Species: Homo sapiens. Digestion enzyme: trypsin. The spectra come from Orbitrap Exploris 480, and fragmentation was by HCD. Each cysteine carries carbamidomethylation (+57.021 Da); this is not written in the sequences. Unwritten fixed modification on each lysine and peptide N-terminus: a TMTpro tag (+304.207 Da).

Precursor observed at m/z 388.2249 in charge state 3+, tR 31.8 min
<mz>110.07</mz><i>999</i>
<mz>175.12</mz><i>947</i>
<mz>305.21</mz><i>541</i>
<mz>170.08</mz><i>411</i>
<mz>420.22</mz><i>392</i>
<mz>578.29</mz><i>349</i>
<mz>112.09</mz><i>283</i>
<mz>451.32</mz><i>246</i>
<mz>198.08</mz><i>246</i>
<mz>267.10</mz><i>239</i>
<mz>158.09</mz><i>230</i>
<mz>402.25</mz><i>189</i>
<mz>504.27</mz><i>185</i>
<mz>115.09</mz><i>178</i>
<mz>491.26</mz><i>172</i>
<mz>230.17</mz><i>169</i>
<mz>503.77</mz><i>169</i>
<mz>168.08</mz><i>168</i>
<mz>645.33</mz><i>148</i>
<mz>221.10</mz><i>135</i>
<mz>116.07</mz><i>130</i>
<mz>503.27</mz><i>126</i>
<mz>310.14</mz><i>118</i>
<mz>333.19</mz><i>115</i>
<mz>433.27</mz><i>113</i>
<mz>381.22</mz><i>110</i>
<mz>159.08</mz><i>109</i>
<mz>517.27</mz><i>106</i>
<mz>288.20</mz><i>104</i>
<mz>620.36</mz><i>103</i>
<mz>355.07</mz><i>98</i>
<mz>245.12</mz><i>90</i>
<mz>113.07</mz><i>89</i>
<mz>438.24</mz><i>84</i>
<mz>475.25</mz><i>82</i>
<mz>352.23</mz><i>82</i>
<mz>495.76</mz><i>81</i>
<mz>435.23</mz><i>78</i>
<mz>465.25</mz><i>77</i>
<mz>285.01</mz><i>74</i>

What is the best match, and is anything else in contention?
GRQDNIR (firm)

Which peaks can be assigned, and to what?
112.09 immonium R-NH3, 158.09 y1-NH3, 175.12 y1, 288.20 y2, 305.21 intact tag, 381.22 b4^2, 402.25 y3, 438.24 b5^2, 517.27 y4, 645.33 y5

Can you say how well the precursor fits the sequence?
The error is -0.9 ppm, given a calculated m/z of 388.2252.

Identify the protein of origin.
Purine-rich element-binding protein gamma (PURG, Q9UJV8), residues 95 to 101.

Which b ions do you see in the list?
b4 and b5.